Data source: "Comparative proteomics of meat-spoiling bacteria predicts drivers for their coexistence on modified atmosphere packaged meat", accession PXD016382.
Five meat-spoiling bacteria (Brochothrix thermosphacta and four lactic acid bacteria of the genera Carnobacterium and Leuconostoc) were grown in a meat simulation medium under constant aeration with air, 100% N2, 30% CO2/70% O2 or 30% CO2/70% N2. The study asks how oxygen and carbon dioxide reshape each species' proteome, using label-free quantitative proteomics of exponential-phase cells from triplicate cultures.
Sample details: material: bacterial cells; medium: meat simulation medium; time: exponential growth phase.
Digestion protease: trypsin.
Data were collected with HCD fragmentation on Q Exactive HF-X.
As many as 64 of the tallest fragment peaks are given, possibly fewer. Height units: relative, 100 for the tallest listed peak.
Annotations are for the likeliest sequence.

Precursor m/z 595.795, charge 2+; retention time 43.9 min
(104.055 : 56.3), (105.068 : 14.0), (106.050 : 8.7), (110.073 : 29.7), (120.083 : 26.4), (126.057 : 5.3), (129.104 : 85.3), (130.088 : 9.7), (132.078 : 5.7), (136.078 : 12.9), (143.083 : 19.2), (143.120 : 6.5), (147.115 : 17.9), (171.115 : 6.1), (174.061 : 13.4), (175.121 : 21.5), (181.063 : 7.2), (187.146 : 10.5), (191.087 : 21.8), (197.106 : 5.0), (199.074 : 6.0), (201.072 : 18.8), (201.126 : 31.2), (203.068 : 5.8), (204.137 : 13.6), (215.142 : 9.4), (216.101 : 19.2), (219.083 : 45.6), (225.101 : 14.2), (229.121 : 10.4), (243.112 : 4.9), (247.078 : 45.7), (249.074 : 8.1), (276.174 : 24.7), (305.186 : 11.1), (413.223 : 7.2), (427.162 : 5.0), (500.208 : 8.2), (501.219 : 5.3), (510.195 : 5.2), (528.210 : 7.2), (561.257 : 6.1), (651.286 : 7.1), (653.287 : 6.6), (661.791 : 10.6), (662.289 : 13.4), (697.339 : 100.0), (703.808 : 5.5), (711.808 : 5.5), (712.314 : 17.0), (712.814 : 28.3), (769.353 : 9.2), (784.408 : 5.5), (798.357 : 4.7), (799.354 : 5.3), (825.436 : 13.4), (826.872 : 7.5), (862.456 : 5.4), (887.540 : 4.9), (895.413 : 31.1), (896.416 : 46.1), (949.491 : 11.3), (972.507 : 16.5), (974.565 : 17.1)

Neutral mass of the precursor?
A neutral mass of 1189.575 Da follows from (m/z − 1.00728) × 2.

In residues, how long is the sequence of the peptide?
The peptide has 9 residues.

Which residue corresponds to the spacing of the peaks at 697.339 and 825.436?
Peak-to-peak difference 128.097; matches lysine (K), residue mass 128.095.

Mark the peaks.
{"y1 +R": 175.121, "y5": 697.339, "y6 +K": 825.436, "y6++": 413.223, "y7 +F": 972.507, "b2 +SM": 219.083, "b2-H2O": 201.072, "a2": 191.087, "imm M": 104.055, "imm F": 120.083, "imm Y": 136.078}

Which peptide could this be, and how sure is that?
#1 SMFKPYFDR | 98%

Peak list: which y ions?
y1, y5, y6 and y7.

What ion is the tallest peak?
Peak m/z 697.339 -> y5: the last 5 residues (PYFDR), charge 1+.

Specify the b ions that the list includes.
b2.

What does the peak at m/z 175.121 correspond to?
The m/z 175.121 peak is y1, meaning the last residue (R), charge 1+.